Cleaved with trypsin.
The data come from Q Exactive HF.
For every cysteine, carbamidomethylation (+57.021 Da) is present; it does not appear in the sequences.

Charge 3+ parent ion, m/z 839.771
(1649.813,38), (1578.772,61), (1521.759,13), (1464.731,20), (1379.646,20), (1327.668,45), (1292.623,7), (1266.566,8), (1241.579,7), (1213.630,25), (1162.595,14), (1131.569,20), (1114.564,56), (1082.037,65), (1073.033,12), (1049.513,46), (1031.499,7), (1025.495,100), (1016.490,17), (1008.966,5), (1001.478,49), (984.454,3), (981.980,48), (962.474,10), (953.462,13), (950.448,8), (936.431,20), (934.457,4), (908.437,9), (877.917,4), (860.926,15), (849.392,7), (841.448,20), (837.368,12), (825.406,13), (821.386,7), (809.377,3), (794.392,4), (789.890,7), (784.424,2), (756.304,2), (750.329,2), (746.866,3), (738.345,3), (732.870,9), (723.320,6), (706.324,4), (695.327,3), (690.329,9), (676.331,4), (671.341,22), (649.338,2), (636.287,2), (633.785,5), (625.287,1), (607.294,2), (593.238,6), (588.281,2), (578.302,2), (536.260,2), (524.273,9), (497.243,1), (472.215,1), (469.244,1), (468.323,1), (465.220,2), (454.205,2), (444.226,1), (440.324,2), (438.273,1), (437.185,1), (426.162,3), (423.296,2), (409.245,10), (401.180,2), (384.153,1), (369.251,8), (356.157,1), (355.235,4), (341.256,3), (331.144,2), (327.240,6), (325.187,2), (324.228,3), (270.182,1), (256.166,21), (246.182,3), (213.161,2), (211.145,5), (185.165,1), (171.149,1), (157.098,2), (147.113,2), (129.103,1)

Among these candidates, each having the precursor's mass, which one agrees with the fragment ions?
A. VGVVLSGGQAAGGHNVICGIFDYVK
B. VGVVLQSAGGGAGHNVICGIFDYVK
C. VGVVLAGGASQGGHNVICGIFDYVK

A, peptide VGVVLSGGQAAGGHNVICGIFDYVK. Matched b and y fragment ions: 28 for A, 23 for B and 23 for C.

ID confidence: 99%
Explained peaks: a2 129.10; y1 147.11; b2 157.10; internal VL-28 185.17; internal VL 213.16; y2 246.18; b3 256.17; a4 327.24; internal ICG 331.14; b4 355.24; internal GVVL 369.25; y3 409.25; a5 440.32; internal ICGI 444.23; b5 468.32; y4 524.27; y5 671.34; y12^2+ 732.87; y6 784.42; y14^2+ 789.89; y15^2+ 825.41; y7 841.45; y16^2+ 860.93; y18^2+ 953.46; y19^2+ 981.98; y8-17 984.45; y8 1001.48; y20-18^2+ 1016.49; y20^2+ 1025.50; y21-18^2+ 1073.03; y21^2+ 1082.04; y9 1114.56; y22^2+ 1131.57; y10 1213.63; y11 1327.67; y12 1464.73; y13 1521.76; y14 1578.77; y15 1649.81